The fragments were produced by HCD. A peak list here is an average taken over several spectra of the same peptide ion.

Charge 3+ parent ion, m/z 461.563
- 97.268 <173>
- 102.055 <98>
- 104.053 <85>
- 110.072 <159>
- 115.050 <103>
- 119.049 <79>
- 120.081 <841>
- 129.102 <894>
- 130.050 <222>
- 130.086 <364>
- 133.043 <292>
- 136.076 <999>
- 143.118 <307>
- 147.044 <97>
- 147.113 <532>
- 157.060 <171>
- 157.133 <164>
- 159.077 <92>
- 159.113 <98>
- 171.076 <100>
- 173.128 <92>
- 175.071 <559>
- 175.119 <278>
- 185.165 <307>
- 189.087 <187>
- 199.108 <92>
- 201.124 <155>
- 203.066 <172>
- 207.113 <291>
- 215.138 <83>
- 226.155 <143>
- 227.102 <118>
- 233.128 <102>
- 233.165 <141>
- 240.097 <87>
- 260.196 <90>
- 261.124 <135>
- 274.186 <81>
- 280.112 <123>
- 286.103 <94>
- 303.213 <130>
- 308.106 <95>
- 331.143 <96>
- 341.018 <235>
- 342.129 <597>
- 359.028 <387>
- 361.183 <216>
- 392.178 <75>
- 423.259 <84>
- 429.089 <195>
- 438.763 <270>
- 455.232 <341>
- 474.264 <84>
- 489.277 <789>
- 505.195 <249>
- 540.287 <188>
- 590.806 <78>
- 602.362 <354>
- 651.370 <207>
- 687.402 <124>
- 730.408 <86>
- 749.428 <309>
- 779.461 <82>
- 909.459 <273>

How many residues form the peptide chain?
Peptide length = 12 residues.

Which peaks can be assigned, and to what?
y1 (147.113) | y2 (303.213) | y4 (489.277) | y5 (602.362) | y6 (749.428) | y7 (909.459) | y7^2 (455.232) | y9^2 (540.287) | y10^2 (590.806) | b2 (203.066) | y1-18 (129.102) | y1-17 (130.086) | b3-18 (286.103) | a2 (175.071) | GIC(cam) internal (331.143) | immonium E (102.055) | immonium F (120.081) | immonium C(cam) (133.043)

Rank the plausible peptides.
DSTGIC(cam)FIGERK [0.99]

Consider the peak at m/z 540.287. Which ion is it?
m/z 540.287 represents y9^2, namely the last 9 residues (GICFIGERK), charge 2+.

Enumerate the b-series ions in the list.
b2.

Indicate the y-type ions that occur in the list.
y1, y2, y4, y5, y6, y7, y9 and y10.

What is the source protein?
tRNA-specific 2-thiouridylase MnmA (mnmA, P25745), residues 194 to 205.